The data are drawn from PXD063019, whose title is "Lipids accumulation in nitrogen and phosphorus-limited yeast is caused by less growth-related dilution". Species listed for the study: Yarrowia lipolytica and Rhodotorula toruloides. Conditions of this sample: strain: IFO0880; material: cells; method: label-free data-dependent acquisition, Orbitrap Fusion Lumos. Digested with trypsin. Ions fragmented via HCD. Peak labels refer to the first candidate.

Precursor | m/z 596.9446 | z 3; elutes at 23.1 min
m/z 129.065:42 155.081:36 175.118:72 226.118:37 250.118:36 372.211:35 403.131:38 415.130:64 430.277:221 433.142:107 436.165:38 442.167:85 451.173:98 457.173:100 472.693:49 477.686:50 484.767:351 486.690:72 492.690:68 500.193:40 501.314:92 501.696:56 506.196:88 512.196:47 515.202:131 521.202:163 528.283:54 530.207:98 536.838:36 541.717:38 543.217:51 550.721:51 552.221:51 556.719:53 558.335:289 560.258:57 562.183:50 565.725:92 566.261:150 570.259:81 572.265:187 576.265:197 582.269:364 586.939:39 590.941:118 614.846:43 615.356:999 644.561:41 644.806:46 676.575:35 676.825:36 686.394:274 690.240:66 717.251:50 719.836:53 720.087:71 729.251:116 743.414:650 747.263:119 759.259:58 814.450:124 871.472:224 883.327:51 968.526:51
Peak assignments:
175.118: y1 +R
430.277: y4 +GVV
501.314: y5 +A
558.335: y6 +G
615.356: y7 +G
686.394: y8 +A
743.414: y9 +G
372.211: y9++
814.450: y10 +A
871.472: y11 +G
968.526: y12 +P
484.767: y12++
528.283: y13++ +S
562.183: b5
552.221: b12++
543.217: b12-H2O++
590.941: p-H2O+++
129.065: internal-GA
155.081: internal-PG
226.118: internal-PGA
Proposed peptides:
- SPSHEATSPGAGAGGAGVVR plus an aluminium ion in place of three protons (+23.958 Da), site not determined (90%)
Precursor neutral mass: 1787.812 Da